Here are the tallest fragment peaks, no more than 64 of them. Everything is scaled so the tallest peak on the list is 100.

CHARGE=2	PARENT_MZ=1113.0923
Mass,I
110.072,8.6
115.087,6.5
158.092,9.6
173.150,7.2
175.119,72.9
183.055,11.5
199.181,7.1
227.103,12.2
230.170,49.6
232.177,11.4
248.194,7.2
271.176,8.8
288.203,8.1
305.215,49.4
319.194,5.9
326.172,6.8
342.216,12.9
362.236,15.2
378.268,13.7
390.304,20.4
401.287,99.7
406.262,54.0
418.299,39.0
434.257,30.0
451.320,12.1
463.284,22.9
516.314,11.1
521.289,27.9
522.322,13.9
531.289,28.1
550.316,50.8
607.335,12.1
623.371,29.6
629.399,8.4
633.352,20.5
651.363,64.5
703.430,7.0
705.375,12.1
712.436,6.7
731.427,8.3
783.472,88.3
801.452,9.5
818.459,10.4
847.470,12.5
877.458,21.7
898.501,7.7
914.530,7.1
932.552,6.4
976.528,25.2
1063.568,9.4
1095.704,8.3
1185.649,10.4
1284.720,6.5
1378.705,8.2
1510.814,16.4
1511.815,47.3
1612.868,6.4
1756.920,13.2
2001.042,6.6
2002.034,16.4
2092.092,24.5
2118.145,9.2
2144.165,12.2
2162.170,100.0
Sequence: [+304.2071]-TGSTPEVSTVDAM[+15.9949]LDLIR - highly likely, 90%
Mods: a TMTpro tag on the N-terminus and oxidation on M13
Chemical formula: C88[13C]7H162N22[15N]2O34S
Cleavages seen: 14 of 17
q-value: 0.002
Measured neutral mass: 2224.170 Da
Order taken from the database: P5-E6, V10-D11, A12-M13
Labelled peaks: y1-NH3 158.092 | y1 175.119 | int. PE 227.103 | y2-NH3 271.176 | y2 288.203 | cleaved tag 305.215 | int. PEV 326.172 | a1 378.268 | y3 401.287 | b1 406.262 | b2 463.284 | y4 516.314 | a3 522.322 | y9++ 531.289 | b3 550.316 | a4 623.371 | y5 629.399 | b4-H2O 633.352 | b4 651.363 | y6-CH4SO 712.436 | y7-CH4SO 783.472 | y7 847.470 | b6 877.458 | y8-CH4SO 898.501 | b7 976.528 | b8 1063.568 | y11-CH4SO 1185.649 | y12-CH4SO 1284.720 | b11 1378.705 | y14-CH4SO 1510.814

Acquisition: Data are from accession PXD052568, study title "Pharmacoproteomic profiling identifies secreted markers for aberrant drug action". The specimen is from Homo sapiens. Sample conditions: strain: HepaRG. Cleaved with trypsin.